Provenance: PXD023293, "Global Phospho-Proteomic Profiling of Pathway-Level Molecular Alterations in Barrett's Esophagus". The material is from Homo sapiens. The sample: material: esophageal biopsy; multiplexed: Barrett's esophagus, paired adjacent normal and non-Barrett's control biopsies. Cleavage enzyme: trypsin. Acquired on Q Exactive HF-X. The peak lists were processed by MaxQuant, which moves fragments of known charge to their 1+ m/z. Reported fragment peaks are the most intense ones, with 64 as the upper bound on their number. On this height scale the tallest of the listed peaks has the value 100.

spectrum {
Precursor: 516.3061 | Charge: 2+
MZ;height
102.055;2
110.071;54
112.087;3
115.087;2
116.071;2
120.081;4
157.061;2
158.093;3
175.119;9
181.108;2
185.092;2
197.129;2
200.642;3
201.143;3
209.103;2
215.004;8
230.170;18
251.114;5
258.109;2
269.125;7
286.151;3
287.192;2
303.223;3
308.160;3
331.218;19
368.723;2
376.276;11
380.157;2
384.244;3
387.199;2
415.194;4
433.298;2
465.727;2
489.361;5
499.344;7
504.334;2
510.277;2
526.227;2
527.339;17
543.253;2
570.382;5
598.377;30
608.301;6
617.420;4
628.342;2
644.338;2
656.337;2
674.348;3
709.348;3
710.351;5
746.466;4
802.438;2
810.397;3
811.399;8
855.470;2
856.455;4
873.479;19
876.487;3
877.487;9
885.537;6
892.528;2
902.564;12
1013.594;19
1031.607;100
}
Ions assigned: none made
Possible sequences: no confident match
Measured neutral mass: 1030.598 Da